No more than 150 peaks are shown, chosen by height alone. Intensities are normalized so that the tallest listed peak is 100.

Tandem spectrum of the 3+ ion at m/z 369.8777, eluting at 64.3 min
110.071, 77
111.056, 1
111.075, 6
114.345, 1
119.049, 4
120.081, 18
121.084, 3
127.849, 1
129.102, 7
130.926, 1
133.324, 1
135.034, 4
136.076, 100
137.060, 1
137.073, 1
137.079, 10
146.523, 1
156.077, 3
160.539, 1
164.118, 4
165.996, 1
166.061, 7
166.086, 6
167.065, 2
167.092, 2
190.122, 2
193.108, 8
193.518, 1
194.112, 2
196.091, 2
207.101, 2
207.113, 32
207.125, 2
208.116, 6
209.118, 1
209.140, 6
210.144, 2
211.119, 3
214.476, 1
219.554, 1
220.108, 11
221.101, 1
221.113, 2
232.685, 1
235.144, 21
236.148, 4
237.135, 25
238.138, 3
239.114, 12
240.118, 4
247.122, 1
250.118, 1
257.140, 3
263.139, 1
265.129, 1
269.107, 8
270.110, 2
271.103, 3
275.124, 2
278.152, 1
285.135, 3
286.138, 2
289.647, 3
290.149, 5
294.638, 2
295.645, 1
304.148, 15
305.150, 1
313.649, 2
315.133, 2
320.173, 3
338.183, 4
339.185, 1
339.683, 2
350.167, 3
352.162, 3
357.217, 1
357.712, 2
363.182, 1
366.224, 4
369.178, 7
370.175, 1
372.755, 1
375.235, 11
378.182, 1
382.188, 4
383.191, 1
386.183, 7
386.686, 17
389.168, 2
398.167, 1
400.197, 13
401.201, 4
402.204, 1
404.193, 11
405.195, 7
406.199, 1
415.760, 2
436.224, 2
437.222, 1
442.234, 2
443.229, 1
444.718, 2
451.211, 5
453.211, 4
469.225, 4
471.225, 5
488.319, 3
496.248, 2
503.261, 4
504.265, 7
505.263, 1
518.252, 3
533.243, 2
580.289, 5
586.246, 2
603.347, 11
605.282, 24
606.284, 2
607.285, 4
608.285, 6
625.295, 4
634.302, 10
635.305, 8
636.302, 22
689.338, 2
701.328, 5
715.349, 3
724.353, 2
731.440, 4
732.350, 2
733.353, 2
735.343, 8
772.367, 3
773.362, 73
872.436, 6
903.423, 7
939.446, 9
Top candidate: NYVKDLSRL
Probability: 95%
Modified residues: none; Chemical formula: C49H82N14O15; Monoisotopic mass: 1106.6084 Da; Backbone bonds with an ion: 5 of 8; Neutral mass: 1106.611 Da; Order not shown by the fragments: N1-Y2, S7-L9
Annotation: 136.076 = immonium Y | 137.079 = immonium Y isotope | 250.118 = a2 | 357.217 = y6-18^2+ | 357.712 = y6-17^2+ | 366.224 = y6^2+ | 375.235 = y3 | 415.760 = y7^2+ | 488.319 = y4 | 603.347 = y5 | 731.440 = y6
Another precursor seems to contribute: AYVHMVTHF/3 at m/z 368.85, with 166.086 = y1 | 404.193 = y3 | 503.261 = y4 | 634.302 = y5 | 939.446 = b8

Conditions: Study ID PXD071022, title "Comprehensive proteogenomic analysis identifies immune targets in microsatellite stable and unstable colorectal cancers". The sample was taken from Homo sapiens. The spectra come from peptides that were not subjected to protease digestion. MS used: Orbitrap Ascend.